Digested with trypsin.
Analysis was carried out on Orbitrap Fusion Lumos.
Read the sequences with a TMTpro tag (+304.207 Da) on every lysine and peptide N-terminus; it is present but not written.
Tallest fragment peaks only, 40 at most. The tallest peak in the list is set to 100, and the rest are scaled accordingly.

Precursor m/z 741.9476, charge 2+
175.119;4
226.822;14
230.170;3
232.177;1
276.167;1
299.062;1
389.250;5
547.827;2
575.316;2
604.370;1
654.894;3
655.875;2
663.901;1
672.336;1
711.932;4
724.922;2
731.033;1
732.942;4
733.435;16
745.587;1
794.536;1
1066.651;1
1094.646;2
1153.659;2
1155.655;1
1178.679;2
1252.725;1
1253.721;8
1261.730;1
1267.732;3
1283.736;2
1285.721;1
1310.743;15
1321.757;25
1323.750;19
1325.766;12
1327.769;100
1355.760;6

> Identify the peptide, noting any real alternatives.
GKNGELTR (99%)

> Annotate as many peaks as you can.
- 175.12: y1
- 276.17: y2
- 389.25: y3
- 547.83: b5^2
- 575.32: y5
- 604.37: b6^2
- 654.89: b7^2
- 672.34: y6-NH3
- 732.94: precursor-H2O^2
- 733.44: precursor-NH3^2
- 794.54: b2
- 1066.65: a5
- 1094.65: b5

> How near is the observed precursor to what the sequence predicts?
The deviation from the calculated m/z of 741.9478 is -0.3 ppm.